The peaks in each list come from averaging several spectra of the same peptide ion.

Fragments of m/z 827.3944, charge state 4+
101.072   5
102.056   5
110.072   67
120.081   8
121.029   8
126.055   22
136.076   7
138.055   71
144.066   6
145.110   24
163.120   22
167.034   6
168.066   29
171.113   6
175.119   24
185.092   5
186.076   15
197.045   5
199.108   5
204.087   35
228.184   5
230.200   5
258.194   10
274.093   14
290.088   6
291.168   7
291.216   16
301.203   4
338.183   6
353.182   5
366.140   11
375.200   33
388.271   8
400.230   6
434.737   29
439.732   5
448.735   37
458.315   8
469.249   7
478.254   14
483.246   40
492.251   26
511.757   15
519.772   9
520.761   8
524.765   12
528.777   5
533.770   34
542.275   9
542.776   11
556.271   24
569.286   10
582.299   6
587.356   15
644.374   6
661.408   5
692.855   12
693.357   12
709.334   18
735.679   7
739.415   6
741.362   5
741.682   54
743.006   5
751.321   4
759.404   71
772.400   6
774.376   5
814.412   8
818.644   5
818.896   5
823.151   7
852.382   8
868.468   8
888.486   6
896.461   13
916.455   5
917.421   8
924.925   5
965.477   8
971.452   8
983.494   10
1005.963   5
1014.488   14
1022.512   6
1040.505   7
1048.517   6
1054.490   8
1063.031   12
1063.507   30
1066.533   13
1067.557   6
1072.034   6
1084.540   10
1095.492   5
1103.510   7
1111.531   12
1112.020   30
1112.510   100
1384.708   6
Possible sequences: {"(itraq4)-LSLEGDHSTPPSAY(ph)GSVK(itraq4)PYTNFDAER": "50%", "(itraq4)-LSLEGDHSTPPS(ph)AYGSVK(itraq4)PYTNFDAER": "30%", "(itraq4)-LSLEGDHSTPPSAYGS(ph)VK(itraq4)PYTNFDAER": "15%"}
From protein: Annexin A2 (Anxa2, P07356) | Protein's organism: Mus musculus
Fragment annotation (best match): {"y1": 175.119, "y3": 375.200, "y7": 852.382, "y9": 1112.510, "y10": 1384.708, "y10++": 692.855, "y13++": 814.412, "y15++": 971.452, "y17+++": 709.334, "y18++": 1112.020, "y18+++": 741.682, "b1": 258.194, "b3": 458.315, "b4": 587.356, "b5": 644.374, "b6": 759.404, "b7": 896.461, "b7++": 448.735, "b8": 983.494, "b8++": 492.251, "b9": 1084.540, "b9++": 542.776, "y16-H2O++": 1005.963, "y17-H2O++": 1054.490, "y18-NH3++": 1103.510, "b7-H2O++": 439.732, "b8-H2O": 965.477, "b8-H2O++": 483.246, "b9-H2O": 1066.533, "b9-H2O++": 533.770, "b10-H2O++": 582.299, "a1": 230.200, "a7": 868.468, "p-NH3++++": 823.151, "int. TP-CO": 171.113, "int. PS": 185.092, "int. TP": 199.108, "int. PPSA": 353.182, "immonium E": 102.056, "immonium H": 110.072, "immonium F": 120.081, "immonium Y": 136.076, "tag ion": 145.110, "y10++ iso1": 693.357}

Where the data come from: Origin (species): Mus musculus. The data were collected using HCD fragmentation.